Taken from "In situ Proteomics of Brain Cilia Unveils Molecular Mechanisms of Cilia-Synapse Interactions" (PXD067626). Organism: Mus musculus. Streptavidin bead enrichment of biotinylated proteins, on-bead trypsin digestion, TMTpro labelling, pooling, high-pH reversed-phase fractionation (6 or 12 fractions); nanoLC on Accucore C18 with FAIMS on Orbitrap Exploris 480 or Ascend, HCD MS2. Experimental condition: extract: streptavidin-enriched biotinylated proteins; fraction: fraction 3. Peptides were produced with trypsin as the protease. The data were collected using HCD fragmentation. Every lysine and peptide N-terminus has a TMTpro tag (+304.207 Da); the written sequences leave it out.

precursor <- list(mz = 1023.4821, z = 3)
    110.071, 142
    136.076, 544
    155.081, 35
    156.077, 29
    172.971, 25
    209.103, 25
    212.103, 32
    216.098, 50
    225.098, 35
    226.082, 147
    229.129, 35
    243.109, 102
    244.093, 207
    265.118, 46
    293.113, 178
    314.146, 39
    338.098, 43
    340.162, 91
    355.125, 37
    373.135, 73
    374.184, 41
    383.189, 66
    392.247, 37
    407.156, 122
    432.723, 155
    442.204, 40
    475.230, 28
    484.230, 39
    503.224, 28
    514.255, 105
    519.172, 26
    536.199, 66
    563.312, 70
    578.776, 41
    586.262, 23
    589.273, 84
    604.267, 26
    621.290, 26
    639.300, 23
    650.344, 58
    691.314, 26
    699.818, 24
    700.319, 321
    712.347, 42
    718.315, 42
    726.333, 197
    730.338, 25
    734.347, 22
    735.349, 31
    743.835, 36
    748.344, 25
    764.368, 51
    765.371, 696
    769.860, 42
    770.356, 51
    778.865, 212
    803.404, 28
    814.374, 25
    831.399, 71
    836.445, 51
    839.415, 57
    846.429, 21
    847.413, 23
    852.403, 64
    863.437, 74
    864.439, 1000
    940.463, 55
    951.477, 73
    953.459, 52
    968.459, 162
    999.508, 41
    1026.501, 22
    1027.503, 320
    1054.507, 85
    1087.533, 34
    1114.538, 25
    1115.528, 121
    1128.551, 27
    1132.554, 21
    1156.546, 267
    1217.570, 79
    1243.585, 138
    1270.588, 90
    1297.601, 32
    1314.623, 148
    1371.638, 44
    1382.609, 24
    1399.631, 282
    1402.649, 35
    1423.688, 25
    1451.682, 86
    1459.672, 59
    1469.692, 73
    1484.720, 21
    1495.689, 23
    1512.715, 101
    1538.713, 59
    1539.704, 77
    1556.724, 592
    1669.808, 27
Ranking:
  SGNSDVYENEIPGGQYTNLHFQAHS 99%
Mods: only the fixed ones
Calculated monoisotopic mass: 3067.4232 Da
Precursor error: +0.4 ppm
Intensity explained: 73%
Backbone bonds with an ion: 21 of 24
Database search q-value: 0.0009
Order not fixed by the main ion series: G2-N3, G14-Q15, H24-S25
Labelled peaks:
110.071,imm H
136.076,imm Y
155.081,int. PG
209.103,int. AH
212.103,int. PGG
216.098,int. TN
225.098,y2-H2O
226.082,int. EN-H2O
243.109,y2
244.093,int. EN
265.118,int. YT
293.113,int. YE
314.146,y3
340.162,int. PGGQ
355.125,int. ENE-H2O
373.135,int. ENE
392.247,b1
407.156,int. YEN
442.204,y4
484.230,int. HFQA
503.224,int. PGGQY
536.199,int. YENE
563.312,b3
589.273,y5
650.344,b4
726.333,y6
730.338,y13²⁺
748.344,b5-NH3
765.371,b5
769.860,y14-H2O²⁺
770.356,y14-NH3²⁺
778.865,y14²⁺
836.445,a6
839.415,y7
846.429,b6-H2O
847.413,b6-NH3
864.439,b6
953.459,y8
999.508,a7
1027.503,b7
1054.507,y9
1128.551,a8
1156.546,b8
1217.570,y10
1270.588,b9
1371.638,a10
1382.609,b10-NH3
1399.631,b10
1402.649,y12
1459.672,y13
1484.720,a11
1495.689,b11-NH3
1512.715,b11
1538.713,y14-H2O
1539.704,y14-NH3
1556.724,y14
1669.808,y15